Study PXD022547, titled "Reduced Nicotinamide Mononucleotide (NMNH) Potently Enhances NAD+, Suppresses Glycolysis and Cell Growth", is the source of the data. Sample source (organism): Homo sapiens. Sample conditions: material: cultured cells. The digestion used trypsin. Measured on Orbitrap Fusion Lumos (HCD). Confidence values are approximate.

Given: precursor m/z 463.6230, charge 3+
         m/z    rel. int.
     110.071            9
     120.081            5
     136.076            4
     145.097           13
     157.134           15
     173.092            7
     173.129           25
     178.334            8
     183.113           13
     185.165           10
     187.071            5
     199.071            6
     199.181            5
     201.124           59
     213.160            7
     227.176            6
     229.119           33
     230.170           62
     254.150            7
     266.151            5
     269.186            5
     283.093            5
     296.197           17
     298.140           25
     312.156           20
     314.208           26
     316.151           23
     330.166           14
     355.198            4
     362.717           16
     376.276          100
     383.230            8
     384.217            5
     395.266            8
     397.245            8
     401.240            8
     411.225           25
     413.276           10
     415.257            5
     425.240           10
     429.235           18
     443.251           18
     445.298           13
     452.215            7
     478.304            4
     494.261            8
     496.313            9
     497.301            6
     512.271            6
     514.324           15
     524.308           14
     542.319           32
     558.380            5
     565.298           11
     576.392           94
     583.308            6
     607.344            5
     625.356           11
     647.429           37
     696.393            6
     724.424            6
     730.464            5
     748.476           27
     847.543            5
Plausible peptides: {"VESLLVTAISK[TMT6plex]": 0.99}
Calculated mass: 1387.8489 Da; Matched intensity: 75%; Bond coverage: 8 of 10; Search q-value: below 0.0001; Protein match: ATP-dependent RNA helicase DHX15 (DHX15, O43143)
Fragment annotation: 145.097 (internal TA-CO), 173.092 (internal TA), 185.165 (internal LV-CO), 199.181 (internal LL-CO), 201.124 (a2), 213.160 (internal LV), 227.176 (internal LL), 229.119 (b2), 230.170 (cleaved tag), 296.197 (internal SLL-H2O), 298.140 (b3-H2O), 312.156 (internal ESL-H2O), 314.208 (internal SLL), 316.151 (b3), 330.166 (internal ESL), 376.276 (y1), 401.240 (a4), 411.225 (b4-H2O), 413.276 (internal SLLV), 429.235 (b4), 443.251 (internal ESLL), 445.298 (y2-H2O), 514.324 (a5), 524.308 (b5-H2O), 542.319 (b5), 558.380 (y3-H2O), 576.392 (y3), 647.429 (y4), 724.424 (b7-H2O), 730.464 (y5-H2O), 748.476 (y5), 847.543 (y6)